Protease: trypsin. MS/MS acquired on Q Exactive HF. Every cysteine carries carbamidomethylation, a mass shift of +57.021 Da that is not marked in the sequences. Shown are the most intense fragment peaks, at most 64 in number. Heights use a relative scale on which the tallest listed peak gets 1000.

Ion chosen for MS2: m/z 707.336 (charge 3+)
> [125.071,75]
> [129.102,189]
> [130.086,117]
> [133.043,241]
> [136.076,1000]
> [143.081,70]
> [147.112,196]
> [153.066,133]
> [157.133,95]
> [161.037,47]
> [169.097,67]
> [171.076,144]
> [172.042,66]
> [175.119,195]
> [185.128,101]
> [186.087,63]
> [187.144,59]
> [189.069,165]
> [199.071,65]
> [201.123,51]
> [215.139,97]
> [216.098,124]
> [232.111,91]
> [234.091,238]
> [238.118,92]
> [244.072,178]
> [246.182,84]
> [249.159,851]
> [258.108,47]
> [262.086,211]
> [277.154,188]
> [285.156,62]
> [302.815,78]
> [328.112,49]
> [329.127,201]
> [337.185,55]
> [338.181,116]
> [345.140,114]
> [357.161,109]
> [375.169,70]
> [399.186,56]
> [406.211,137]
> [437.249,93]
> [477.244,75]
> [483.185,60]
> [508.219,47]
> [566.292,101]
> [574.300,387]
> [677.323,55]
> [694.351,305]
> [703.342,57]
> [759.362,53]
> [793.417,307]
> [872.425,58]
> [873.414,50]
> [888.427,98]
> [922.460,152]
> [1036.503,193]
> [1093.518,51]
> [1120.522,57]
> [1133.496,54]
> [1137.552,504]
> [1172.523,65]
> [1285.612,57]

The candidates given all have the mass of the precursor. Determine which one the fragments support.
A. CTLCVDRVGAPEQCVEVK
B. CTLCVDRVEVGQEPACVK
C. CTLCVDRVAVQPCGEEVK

Result: B, CTLCVDRVEVGQEPACVK. b and y ions matched: 6 for A, 12 for B and 6 for C.

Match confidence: almost certain, 99%
Interpreted peaks:
129.102,y1-H2O
130.086,y1-NH3
133.043,a1
147.112,y1
234.091,a2
244.072,b2-H2O
246.182,y2
262.086,b2
285.156,internal-VGQ
329.127,internal-PAC
357.161,b3-H2O
375.169,b3
406.211,y3
477.244,y4
574.300,y5
703.342,y6
793.417,y14 2+
873.414,y15 2+
888.427,y8
1133.496,b9
Probably mixed in: YITNEVQEVYR, charge 2, m/z 707.35; its peaks: y1 175.119, b2 277.154, y2 338.181, y3 437.249, y4 566.292, y5 694.351, y7 922.460, y8 1036.503, y9 1137.552